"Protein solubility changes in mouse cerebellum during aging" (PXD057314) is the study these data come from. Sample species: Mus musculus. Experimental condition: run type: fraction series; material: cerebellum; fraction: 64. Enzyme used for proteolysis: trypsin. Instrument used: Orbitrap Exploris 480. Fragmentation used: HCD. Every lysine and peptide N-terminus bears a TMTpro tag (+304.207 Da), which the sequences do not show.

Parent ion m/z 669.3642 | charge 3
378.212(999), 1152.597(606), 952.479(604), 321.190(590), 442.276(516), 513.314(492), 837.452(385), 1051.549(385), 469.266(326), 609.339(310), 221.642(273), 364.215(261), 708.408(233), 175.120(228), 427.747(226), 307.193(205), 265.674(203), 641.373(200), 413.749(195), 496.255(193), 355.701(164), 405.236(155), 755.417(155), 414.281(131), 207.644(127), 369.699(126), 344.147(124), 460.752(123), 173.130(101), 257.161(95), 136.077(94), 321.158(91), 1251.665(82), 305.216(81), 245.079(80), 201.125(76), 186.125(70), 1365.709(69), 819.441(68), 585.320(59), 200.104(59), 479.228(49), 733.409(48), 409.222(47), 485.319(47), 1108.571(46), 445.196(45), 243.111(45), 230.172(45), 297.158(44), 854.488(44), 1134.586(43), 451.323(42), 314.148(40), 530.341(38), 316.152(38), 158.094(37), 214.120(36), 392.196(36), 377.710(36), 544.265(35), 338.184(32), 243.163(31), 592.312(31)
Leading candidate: HAQNVTVDEVISAYR (confidence 99%)
Modifications: only the fixed ones | Theoretical neutral mass: 2005.0553 Da | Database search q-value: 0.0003 | Protein match: Protein phosphatase 1 regulatory subunit 37 (Ppp1r37, Q8BKR5) | Protein positions: 73-87 | Organism: Mus musculus | Observed mass: 2005.071 Da
Peak annotations: b4++ (378.212); y10 (1152.597); y8 (952.479); b3++ (321.190); b1 (442.276); b2 (513.314); y7 (837.452); y9 (1051.549); b6-H2O++ (469.266); y5 (609.339); b1++ (221.642); y6 (708.408); y1 (175.120); b5++ (427.747); b3 (641.373); y4 (496.255); b4 (755.417); a1 (414.281); b4-NH3++ (369.699); VDE internal (344.147); VT-CO internal (173.130); b2++ (257.161); imm Y (136.077); y2-NH3 (321.158); y11 (1251.665); tag ion (305.216); DE internal (245.079); VT internal (201.125); NV-CO internal (186.125); y12 (1365.709); y7-H2O (819.441); b8++ (585.320); AQ internal (200.104); y4-NH3 (479.228); y3 (409.222); a2 (485.319); TVDE internal (445.196); QN internal (243.111); b5 (854.488); y10-H2O (1134.586); AQN internal (314.148); TVD internal (316.152); y1-NH3 (158.094); NV internal (214.120); y3-NH3 (392.196); y2 (338.184); y5-NH3 (592.312)